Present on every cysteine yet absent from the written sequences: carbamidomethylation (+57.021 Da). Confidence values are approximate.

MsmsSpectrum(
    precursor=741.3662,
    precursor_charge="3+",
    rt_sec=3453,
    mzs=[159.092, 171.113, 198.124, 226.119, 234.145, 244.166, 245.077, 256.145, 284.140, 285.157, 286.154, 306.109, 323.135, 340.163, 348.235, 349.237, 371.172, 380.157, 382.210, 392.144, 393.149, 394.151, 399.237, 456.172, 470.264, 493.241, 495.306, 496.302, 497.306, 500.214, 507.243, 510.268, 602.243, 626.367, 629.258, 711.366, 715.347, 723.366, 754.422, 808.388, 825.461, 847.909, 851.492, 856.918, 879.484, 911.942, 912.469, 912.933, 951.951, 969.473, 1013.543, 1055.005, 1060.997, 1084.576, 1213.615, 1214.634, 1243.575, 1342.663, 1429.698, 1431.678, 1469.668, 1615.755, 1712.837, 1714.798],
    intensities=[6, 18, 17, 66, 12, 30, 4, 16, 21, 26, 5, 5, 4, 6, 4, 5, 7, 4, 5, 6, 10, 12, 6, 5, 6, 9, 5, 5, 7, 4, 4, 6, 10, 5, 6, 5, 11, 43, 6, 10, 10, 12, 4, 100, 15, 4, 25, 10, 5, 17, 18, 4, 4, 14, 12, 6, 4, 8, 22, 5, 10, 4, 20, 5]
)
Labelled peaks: y2 +PK 244.166; y4 +PE 470.264; y5 +R 626.367; y6 +Q 754.422; y7 +A 825.461; y9 +TS 1013.543; y10 +A 1084.576; y11 +E 1213.615; y12 +E 1342.663; y13 +S 1429.698; y13^2+ 715.347; y14 +W 1615.755; y14^2+ 808.388; y15 +P 1712.837; y15^2+ 856.918; y17^2+ +PQ 969.473; y19^2+ +GN 1055.005; b2 +IG 171.113; b3 +N 285.157; b4 +P 382.210; b5 +Q 510.268; y15-H2O^2+ 847.909; y16-H2O^2+ 911.942; b5-NH3 493.241; internal-PQ-CO 198.124; internal-PQ 226.119; internal-PW-CO 256.145; internal-PW 284.140; internal-NPQ 340.163; internal-PWS 371.172; internal-PWSE 500.214; internal-PWSEE 629.258; immonium W 159.092
Matches:
* IGNPQPWSEEATSAQRPEPK, 0.99
Modified residues: none
Chemical formula: C96H148N28O33
Calculated monoisotopic mass: 2221.0764 Da
Mass error: +0.2 ppm
Bond coverage: 16 of 19
From protein: Replication protein A subunit (BmRPA1, Q5TLD3)
Species: Bombyx mori

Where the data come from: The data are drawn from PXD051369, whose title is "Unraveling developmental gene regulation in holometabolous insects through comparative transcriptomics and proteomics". The sample was taken from Bombyx mori. Conditions of this sample: material: whole animal; time: egg, freshly laid (white); stage: egg. Digested with trypsin. Acquired on Orbitrap Exploris 480 with HCD.